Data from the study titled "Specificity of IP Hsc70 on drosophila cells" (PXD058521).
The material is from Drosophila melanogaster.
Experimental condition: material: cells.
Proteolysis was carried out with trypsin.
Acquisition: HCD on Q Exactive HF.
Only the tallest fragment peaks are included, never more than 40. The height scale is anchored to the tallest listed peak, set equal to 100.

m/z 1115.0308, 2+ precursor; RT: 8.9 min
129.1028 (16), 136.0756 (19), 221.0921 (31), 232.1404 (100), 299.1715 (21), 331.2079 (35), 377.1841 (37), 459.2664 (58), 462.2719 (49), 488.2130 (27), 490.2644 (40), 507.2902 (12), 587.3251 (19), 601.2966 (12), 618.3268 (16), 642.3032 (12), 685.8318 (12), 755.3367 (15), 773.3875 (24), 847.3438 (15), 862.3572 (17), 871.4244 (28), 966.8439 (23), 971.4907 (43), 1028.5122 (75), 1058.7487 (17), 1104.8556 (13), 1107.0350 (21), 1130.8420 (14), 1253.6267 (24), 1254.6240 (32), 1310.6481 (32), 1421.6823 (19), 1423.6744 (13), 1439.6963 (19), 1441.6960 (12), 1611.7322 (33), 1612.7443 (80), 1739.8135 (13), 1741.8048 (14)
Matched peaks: 232.1404 = y2, 1028.5122 = y11, 459.2664 = y5, 462.2719 = a5, 971.4907 = y10, 490.2644 = b5, 377.1841 = b4, 331.2079 = y3, 1611.7322 = y17, 1254.6240 = y13+i, 1310.6481 = y14, 221.0921 = b2, 773.3875 = y8, 1253.6267 = y13, 299.1715 = int(GLQ), 587.3251 = y6, 136.0756 = Y immonium, 1421.6823 = y15-H2O, 1439.6963 = y15, 618.3268 = b6, 1739.8135 = y18, 601.2966 = b6-NH3
Interpretation: GYVGLQGDEGPQGPTGEQGAVGR (99%)
Calculated monoisotopic mass: 2228.0458 Da
Intensity explained: 68%
Cleavages seen: 14 of 22
Order taken from the database: G1-Y2, V3-G4, G7-D8, P11-Q12, P14-T15, G16-E17, G19-A20, G22-R23